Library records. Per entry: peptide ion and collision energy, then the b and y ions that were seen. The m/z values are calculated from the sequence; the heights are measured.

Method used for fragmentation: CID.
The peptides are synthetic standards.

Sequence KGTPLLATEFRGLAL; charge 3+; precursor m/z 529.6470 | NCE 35
* pk 203.139 10 [y2]
* pk 341.218 1 [b7^2]
* pk 373.245 3 [y4]
* pk 391.742 2 [b8^2]
* pk 453.756 2 [y8^2]
* pk 456.263 5 [b9^2]
* pk 489.274 1 [y9^2]
* pk 497.308 1 [b5]
* pk 607.848 16 [b11^2]
* pk 610.392 2 [b6]
* pk 676.414 8 [y6]
* pk 681.429 2 [b7]
* pk 692.901 100 [b13^2]
* pk 728.420 80 [b14^2]
* pk 729.919 14 [y14^2]
* pk 805.457 1 [y7]

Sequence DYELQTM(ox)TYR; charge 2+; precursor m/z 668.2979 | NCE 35
* pk 279.098 29 [b2]
* pk 338.182 20 [y2]
* pk 408.140 72 [b3]
* pk 439.230 34 [y3]
* pk 464.731 9 [y7^2]
* pk 521.224 51 [b4]
* pk 529.253 21 [y8^2]
* pk 586.265 26 [y4]
* pk 610.784 7 [y9^2]
* pk 649.283 43 [b5]
* pk 687.313 100 [y5]
* pk 750.330 15 [b6]
* pk 815.372 80 [y6]
* pk 897.366 19 [b7]
* pk 928.456 87 [y7]
* pk 998.414 10 [b8]
* pk 1057.498 32 [y8]
* pk 1161.477 13 [b9]

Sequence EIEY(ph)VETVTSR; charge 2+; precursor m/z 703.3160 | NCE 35
* pk 243.134 2 [b2]
* pk 262.151 11 [y2]
* pk 346.682 1 [y6^2]
* pk 363.199 100 [y3]
* pk 372.177 5 [b3]
* pk 396.217 2 [y7^2]
* pk 462.267 27 [y4]
* pk 517.731 3 [y8^2]
* pk 563.315 43 [y5]
* pk 582.253 64 [y9^2]
* pk 615.206 8 [b4]
* pk 638.795 10 [y10^2]
* pk 692.357 41 [y6]
* pk 714.275 5 [b5]
* pk 791.426 30 [y7]
* pk 843.317 9 [b6]
* pk 944.365 6 [b7]
* pk 1034.455 19 [y8]
* pk 1043.433 12 [b8]
* pk 1144.481 5 [b9]
* pk 1163.498 12 [y9]
* pk 1231.513 4 [b10]
* pk 1276.582 5 [y10]

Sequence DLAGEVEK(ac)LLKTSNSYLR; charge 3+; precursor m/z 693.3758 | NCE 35
* pk 229.118 12 [b2]
* pk 288.203 3 [y2]
* pk 300.155 11 [b3]
* pk 357.177 5 [b4]
* pk 370.190 2 [y6^2]
* pk 420.714 4 [y7^2]
* pk 442.722 3 [b8^2]
* pk 451.266 6 [y3]
* pk 484.762 17 [y8^2]
* pk 486.219 13 [b5]
* pk 538.298 8 [y4]
* pk 541.304 10 [y9^2]
* pk 555.806 7 [b10^2]
* pk 585.288 7 [b6]
* pk 597.846 6 [y10^2]
* pk 619.853 59 [b11^2]
* pk 652.341 20 [y5]
* pk 670.377 26 [b12^2]
* pk 682.898 10 [y11^2]
* pk 714.330 6 [b7]
* pk 739.373 16 [y6]
* pk 747.420 12 [y12^2]
* pk 770.914 7 [b14^2]
* pk 796.954 32 [y13^2]
* pk 814.430 4 [b15^2]
* pk 840.421 57 [y7]
* pk 861.475 15 [y14^2]
* pk 884.436 4 [b8]
* pk 889.986 23 [y15^2]
* pk 925.505 100 [y16^2]
* pk 952.504 5 [b17^2]
* pk 968.516 2 [y8]
* pk 982.047 1 [y17^2]
* pk 997.520 14 [b9]
* pk 1110.604 83 [b10]
* pk 1238.699 2 [b11]

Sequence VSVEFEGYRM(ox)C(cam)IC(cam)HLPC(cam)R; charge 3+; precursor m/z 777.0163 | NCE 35
* pk 286.176 2 [b3]
* pk 341.676 7 [y5^2]
* pk 415.219 9 [b4]
* pk 421.692 9 [y6^2]
* pk 432.202 60 [y3]
* pk 534.261 4 [b9^2]
* pk 545.286 27 [y4]
* pk 558.249 11 [y8^2]
* pk 562.287 4 [b5]
* pk 607.779 7 [b10^2]
* pk 631.767 20 [y9^2]
* pk 682.345 53 [y5]
* pk 687.794 7 [b11^2]
* pk 691.330 4 [b6]
* pk 709.817 13 [y10^2]
* pk 744.336 89 [b12^2]
* pk 748.351 4 [b7]
* pk 791.349 7 [y11^2]
* pk 819.860 87 [y12^2]
* pk 824.352 4 [b13^2]
* pk 842.376 36 [y6]
* pk 884.381 56 [y13^2]
* pk 892.881 40 [b14^2]
* pk 911.415 2 [b8]
* pk 949.423 62 [b15^2]
* pk 955.460 2 [y7]
* pk 957.915 100 [y14^2]
* pk 1022.436 93 [y15^2]
* pk 1067.516 9 [b9]
* pk 1071.971 56 [y16^2]
* pk 1077.965 11 [b17^2]
* pk 1115.491 44 [y8]
* pk 1214.551 2 [b10]